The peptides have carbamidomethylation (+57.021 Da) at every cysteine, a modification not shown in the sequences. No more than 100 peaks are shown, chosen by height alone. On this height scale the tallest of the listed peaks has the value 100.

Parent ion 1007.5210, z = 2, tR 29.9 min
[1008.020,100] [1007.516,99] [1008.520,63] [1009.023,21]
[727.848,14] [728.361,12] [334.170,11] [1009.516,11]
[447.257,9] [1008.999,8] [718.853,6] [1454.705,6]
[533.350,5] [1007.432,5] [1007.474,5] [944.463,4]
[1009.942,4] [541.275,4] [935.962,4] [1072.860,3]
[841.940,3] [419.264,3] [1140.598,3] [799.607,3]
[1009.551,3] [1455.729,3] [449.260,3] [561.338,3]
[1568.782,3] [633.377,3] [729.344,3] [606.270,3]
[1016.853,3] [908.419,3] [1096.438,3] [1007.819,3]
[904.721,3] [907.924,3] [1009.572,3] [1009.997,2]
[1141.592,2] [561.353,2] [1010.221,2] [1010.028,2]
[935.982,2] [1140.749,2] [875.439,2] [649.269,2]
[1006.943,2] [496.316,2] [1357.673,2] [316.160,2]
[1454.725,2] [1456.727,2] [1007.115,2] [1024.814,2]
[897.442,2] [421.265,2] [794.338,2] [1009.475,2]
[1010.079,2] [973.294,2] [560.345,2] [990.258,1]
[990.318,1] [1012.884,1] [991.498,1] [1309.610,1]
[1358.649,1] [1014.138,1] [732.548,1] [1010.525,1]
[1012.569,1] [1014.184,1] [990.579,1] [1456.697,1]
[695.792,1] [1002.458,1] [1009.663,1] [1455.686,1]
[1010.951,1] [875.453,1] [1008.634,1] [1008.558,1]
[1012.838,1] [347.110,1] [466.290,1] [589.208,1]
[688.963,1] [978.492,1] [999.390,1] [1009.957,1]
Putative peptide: GYLLLPGCPCLHHHIVK 0.90
Modifications: only the fixed ones; Monoisotopic mass: 2013.0441 Da; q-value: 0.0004; Measured neutral mass: 2013.027 Da; Residues the ladder does not order: G1-L3, G7-C8, P9-H12, H14-K17
Annotation: 316.160 b3-18, 334.170 b3, 419.264 a4, 447.257 b4, 496.316 y4, 560.345 b5, 633.377 y5, 727.848 y12^2+, 1007.516 prec^2+, 1008.020 prec^2+ 13C, 1008.520 prec^2+ 13C2, 1140.598 y9, 1141.592 y9 13C, 1357.673 y11, 1454.705 y12

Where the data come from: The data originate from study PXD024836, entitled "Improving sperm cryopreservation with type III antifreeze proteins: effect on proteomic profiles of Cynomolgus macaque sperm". Enzyme used for proteolysis: trypsin. Acquisition was done on timsTOF Pro.